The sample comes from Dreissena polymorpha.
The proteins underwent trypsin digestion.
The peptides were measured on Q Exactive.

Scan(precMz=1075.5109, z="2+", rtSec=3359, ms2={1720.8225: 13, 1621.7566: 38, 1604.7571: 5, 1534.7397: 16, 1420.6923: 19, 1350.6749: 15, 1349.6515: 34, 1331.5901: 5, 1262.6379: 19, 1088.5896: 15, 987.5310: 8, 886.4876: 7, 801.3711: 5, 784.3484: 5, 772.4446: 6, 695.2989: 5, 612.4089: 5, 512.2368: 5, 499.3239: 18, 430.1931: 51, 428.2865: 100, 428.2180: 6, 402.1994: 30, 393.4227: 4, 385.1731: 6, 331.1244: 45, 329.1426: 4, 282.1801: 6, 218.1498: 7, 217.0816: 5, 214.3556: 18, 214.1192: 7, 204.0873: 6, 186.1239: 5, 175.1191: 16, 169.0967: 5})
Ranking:
  TDNVVSNASC(pam)TTNC(cam)LAPLAK | 90%
PTMs: propionamide on C10 and carbamidomethylation on C14
Error: -3.3 ppm
Bonds covered: 16 of 19
Taxon: Dreissena polymorpha
Neutral mass: 2149.007 Da
Order taken from the database: T1-D2, P17-L18, A19-K20
Peak labels: 218.1498 -> y2 | 428.2865 -> y4 | 499.3239 -> y5 | 612.4089 -> y6 | 772.4446 -> y7 | 886.4876 -> y8 | 987.5310 -> y9 | 1088.5896 -> y10 | 1262.6379 -> y11 | 1349.6515 -> y12 | 1420.6923 -> y13 | 1534.7397 -> y14 | 1621.7566 -> y15 | 1720.8225 -> y16 | 217.0816 -> b2 | 331.1244 -> b3 | 430.1931 -> b4 | 801.3711 -> b8 | 1604.7571 -> y15-NH3 | 512.2368 -> b5-NH3 | 784.3484 -> b8-NH3 | 402.1994 -> a4 | 169.0967 -> int. AP | 186.1239 -> int. NV-CO | 214.1192 -> int. NV | 282.1801 -> int. LAP | 329.1426 -> int. DNV